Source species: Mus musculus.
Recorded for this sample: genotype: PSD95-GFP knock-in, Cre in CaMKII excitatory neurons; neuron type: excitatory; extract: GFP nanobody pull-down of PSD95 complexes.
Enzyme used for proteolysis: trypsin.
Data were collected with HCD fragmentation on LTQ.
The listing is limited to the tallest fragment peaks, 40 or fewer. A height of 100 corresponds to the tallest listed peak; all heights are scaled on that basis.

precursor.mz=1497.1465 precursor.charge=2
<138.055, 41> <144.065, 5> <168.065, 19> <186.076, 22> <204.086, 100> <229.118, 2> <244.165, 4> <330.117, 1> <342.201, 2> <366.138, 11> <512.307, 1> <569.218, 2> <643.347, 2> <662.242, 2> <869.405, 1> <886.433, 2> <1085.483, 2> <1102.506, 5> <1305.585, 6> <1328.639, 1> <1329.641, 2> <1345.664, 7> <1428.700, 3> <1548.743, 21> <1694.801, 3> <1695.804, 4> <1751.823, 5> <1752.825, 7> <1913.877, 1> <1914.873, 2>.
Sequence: VELVAMN(HexNAc5Hex3Fuc1)ETDPK, probability 0.90
Precursor error: +1.9 ppm | Backbone bonds with an ion: 6 of 11 | Source protein: Glutamate receptor ionotropic, NMDA 2B (Grin2b, Q01097) | Species: Mus musculus | Order not shown by the fragments: V1-E2, V4-A5, N7-E8, T9-D10, P11-K12
Identified fragments: oxonium HexNAc fragment at 138.06, oxonium HexNAc fragment at 144.07, oxonium HexNAc-2H2O at 168.07, oxonium HexNAc-H2O at 186.08, oxonium HexNAc at 204.09, b2 at 229.12, y2 at 244.17, b3 at 342.20, oxonium HexHexNAc at 366.14, b5 at 512.31, b6 at 643.35, b8-NH3 at 869.41, b8 at 886.43, b10-NH3 at 1085.48, b10 at 1102.51, Y0 at 1345.66, Y1 at 1548.74, Y1+Fuc at 1694.80, Y1+Fuc isotope at 1695.80, Y2 at 1751.82, Y2 isotope at 1752.83, Y3 at 1913.88, Y3 isotope at 1914.87